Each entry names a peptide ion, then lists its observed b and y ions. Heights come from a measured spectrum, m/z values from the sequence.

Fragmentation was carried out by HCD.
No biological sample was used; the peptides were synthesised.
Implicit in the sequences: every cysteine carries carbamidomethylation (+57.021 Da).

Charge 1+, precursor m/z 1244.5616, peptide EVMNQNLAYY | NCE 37
BEGIN PEAKS
182.0812 : 4 "y1"
229.1183 : 100 "b2"
360.1588 : 20 "b3"
474.2017 : 31 "b4"
602.2603 : 28 "b5"
716.3032 : 8 "b6"
829.3873 : 3 "b7"
END PEAKS

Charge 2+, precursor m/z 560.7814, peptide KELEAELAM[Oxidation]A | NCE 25
BEGIN PEAKS
237.0903 : 79 "y2"
258.1448 : 2 "b2"
308.1275 : 30 "y3"
371.2289 : 6 "b3"
407.2213 : 12 "b7^2"
421.2115 : 12 "y4"
442.7398 : 40 "b8^2"
500.2715 : 11 "b4"
516.2575 : 46 "b9^2"
550.2542 : 6 "y5"
571.3086 : 12 "b5"
621.2913 : 6 "y6"
700.3512 : 25 "b6"
750.3339 : 2 "y7"
813.4352 : 43 "b7"
863.4179 : 1 "y8"
884.4724 : 100 "b8"
1031.5078 : 4 "b9"
END PEAKS

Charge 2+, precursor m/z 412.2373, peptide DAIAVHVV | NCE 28
BEGIN PEAKS
118.0863 : 3 "y1"
187.0713 : 52 "b2"
217.1547 : 3 "y2"
300.1554 : 15 "b3"
319.2052 : 14 "y6^2"
354.2136 : 56 "y3"
371.1925 : 4 "b4"
453.2820 : 26 "y4"
524.3191 : 100 "y5"
607.3198 : 2 "b6"
637.4032 : 38 "y6"
END PEAKS

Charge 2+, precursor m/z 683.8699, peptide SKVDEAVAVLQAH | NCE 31
BEGIN PEAKS
156.0768 : 100 "y1"
216.1343 : 93 "b2"
227.1139 : 56 "y2"
315.2027 : 51 "b3"
355.1725 : 28 "y3"
400.7111 : 2 "b8^2"
430.2296 : 27 "b4"
450.2453 : 4 "b9^2"
468.2565 : 49 "y4"
469.2587 : 8 "y9^2"
506.7873 : 2 "b10^2"
559.2722 : 14 "b5"
567.3250 : 25 "y5"
630.3093 : 20 "b6"
638.3621 : 59 "y6"
640.3539 : 12 "y12^2"
729.3777 : 20 "b7"
737.4304 : 34 "y7"
800.4149 : 18 "b8"
808.4676 : 31 "y8"
899.4833 : 21 "b9"
937.5101 : 19 "y9"
1012.5673 : 11 "b10"
1052.5371 : 49 "y10"
1140.6259 : 6 "b11"
1151.6055 : 43 "y11"
1211.6631 : 12 "b12"
END PEAKS

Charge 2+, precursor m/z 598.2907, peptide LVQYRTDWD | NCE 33
BEGIN PEAKS
134.0448 : 7 "y1"
213.1598 : 21 "b2"
320.1241 : 7 "y2"
341.2183 : 8 "b3"
428.1852 : 2 "y6^2"
492.2145 : 3 "y7^2"
660.3828 : 4 "b5"
692.2998 : 9 "y5"
855.3632 : 43 "y6"
876.4574 : 21 "b7"
983.4218 : 100 "y7"
1082.4901 : 19 "y8"
END PEAKS

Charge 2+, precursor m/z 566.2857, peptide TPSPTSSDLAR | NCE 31
BEGIN PEAKS
175.1190 : 9 "y1"
199.1077 : 54 "b2"
246.1561 : 1 "y2"
286.1397 : 26 "b3"
359.2401 : 11 "y3"
383.1925 : 1 "b4"
423.7194 : 71 "y8^2"
467.2354 : 40 "y9^2"
474.2671 : 3 "y4"
484.2402 : 3 "b5"
515.7618 : 47 "y10^2"
561.2991 : 13 "y5"
571.2722 : 1 "b6"
648.3311 : 21 "y6"
749.3788 : 24 "y7"
773.3312 : 3 "b8"
846.4316 : 100 "y8"
933.4636 : 62 "y9"
957.4524 : 2 "b10"
1030.5164 : 3 "y10"
END PEAKS

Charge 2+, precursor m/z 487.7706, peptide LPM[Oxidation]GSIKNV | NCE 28
BEGIN PEAKS
118.0863 : 2 "y1"
211.1441 : 5 "b2"
232.1292 : 12 "y2"
358.1795 : 1 "b3"
360.2242 : 4 "y3"
382.7022 : 3 "y7^2"
429.2311 : 6 "b8^2"
431.2286 : 100 "y8^2"
473.3082 : 1 "y4"
502.2330 : 5 "b5"
560.3402 : 1 "y5"
615.3171 : 5 "b6"
617.3617 : 8 "y6"
743.4120 : 10 "b7"
764.3971 : 11 "y7"
861.4499 : 6 "y8"
END PEAKS

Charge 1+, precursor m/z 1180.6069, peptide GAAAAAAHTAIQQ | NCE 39
BEGIN PEAKS
129.0659 : 8 "b2"
147.0764 : 3 "y1"
200.1030 : 40 "b3"
271.1401 : 52 "b4"
275.1350 : 4 "y2"
342.1772 : 90 "b5"
413.2143 : 100 "b6"
484.2514 : 39 "b7"
621.3104 : 43 "b8"
697.3628 : 6 "y6"
722.3580 : 41 "b9"
793.3951 : 17 "b10"
906.4792 : 6 "b11"
END PEAKS

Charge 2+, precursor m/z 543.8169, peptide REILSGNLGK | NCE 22
BEGIN PEAKS
147.1128 : 44 "y1"
204.1343 : 84 "y2"
317.2183 : 27 "y3"
399.2350 : 9 "b3"
442.2534 : 17 "b8^2"
470.7642 : 9 "b9^2"
488.2827 : 10 "y5"
512.3191 : 27 "b4"
575.3148 : 16 "y6"
599.3511 : 15 "b5"
656.3726 : 11 "b6"
688.3988 : 13 "y7"
770.4155 : 61 "b7"
883.4996 : 100 "b8"
930.5255 : 13 "y9"
940.5211 : 78 "b9"
END PEAKS

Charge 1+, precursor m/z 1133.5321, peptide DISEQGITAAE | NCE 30
BEGIN PEAKS
219.0975 : 13 "y2"
229.1183 : 24 "b2"
316.1503 : 11 "b3"
445.1929 : 13 "b4"
573.2515 : 17 "b5"
630.2729 : 100 "b6"
743.3570 : 22 "b7"
844.4047 : 17 "b8"
END PEAKS

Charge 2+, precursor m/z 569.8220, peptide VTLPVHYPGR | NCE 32
BEGIN PEAKS
175.1190 : 7 "y1"
201.1234 : 18 "b2"
232.1404 : 1 "y2"
315.1613 : 42 "y5^2"
329.1932 : 20 "y3"
364.6956 : 7 "y6^2"
411.2602 : 2 "b4"
413.2219 : 89 "y7^2"
469.7640 : 29 "y8^2"
492.2565 : 26 "y4"
520.2878 : 6 "y9^2"
629.3154 : 32 "y5"
647.3875 : 1 "b6"
728.3839 : 12 "y6"
810.4509 : 1 "b7"
825.4366 : 100 "y7"
938.5207 : 11 "y8"
1039.5684 : 3 "y9"
END PEAKS

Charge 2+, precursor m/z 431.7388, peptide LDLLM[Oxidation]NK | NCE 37
BEGIN PEAKS
147.1128 : 21 "y1"
229.1183 : 100 "b2"
261.1557 : 91 "y2"
342.2024 : 45 "b3"
408.1911 : 84 "y3"
521.2752 : 50 "y4"
602.3218 : 1 "b5"
634.3593 : 27 "y5"
749.3862 : 23 "y6"
END PEAKS

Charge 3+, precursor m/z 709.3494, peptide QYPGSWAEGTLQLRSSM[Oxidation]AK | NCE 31
BEGIN PEAKS
147.1128 : 9 "y1"
218.1499 : 2 "y2"
292.1292 : 20 "b2"
389.1819 : 3 "b3"
525.2922 : 2 "y9^2"
604.3268 : 14 "y11^2"
668.8481 : 21 "y12^2"
695.3505 : 6 "y6"
704.3666 : 36 "y13^2"
797.4063 : 20 "y14^2"
808.4346 : 5 "y7"
837.9153 : 10 "b15^2"
840.9223 : 20 "y15^2"
869.4330 : 25 "y16^2"
917.9595 : 100 "y17^2"
936.4931 : 3 "y8"
990.4677 : 2 "b18^2"
1049.5771 : 2 "y9"
1207.6464 : 10 "y11"
1336.6890 : 2 "y12"
1407.7261 : 2 "y13"
END PEAKS